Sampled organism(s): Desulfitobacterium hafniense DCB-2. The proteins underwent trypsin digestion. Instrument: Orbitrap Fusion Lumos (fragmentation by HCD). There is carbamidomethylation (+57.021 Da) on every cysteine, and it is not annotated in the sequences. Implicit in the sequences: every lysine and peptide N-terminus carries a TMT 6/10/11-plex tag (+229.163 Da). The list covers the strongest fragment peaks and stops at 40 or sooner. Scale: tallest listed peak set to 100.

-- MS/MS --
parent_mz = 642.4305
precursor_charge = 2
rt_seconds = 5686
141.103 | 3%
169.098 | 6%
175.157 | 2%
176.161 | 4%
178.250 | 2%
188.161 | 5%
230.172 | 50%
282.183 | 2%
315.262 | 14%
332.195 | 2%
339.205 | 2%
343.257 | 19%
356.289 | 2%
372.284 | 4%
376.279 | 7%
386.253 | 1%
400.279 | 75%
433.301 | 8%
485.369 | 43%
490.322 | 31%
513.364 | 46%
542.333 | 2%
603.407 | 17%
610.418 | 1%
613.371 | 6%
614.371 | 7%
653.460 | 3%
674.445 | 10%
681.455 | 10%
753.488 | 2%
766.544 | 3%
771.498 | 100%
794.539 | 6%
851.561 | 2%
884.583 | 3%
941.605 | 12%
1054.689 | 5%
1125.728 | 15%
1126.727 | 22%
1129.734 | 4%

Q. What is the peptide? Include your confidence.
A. LGIPAIGGK
Confidence: 0.99
Also possible: none

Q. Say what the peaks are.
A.
| m/z | ion |
|---|---|
| 141.103 | int PA-CO |
| 169.098 | int PA |
| 230.172 | cleaved tag |
| 282.183 | int IPA |
| 315.262 | a1 |
| 339.205 | int GIPA |
| 343.257 | b1 |
| 372.284 | a2 |
| 376.279 | y1 |
| 386.253 | y6 2+ |
| 400.279 | b2 |
| 433.301 | y2 |
| 485.369 | a3 |
| 490.322 | y3 |
| 513.364 | b3 |
| 603.407 | y4 |
| 610.418 | b4 |
| 653.460 | a5 |
| 674.445 | y5 |
| 681.455 | b5 |
| 766.544 | a6 |
| 771.498 | y6 |
| 794.539 | b6 |
| 851.561 | b7 |
| 884.583 | y7 |
| 941.605 | y8 |

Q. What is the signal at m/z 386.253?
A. The peak at m/z 386.253 comes from y6 2+, that is, the last 6 residues (PAIGGK), charge 2+.

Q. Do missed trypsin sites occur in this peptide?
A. None.

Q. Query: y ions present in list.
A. y1, y2, y3, y4, y5, y6, y7 and y8.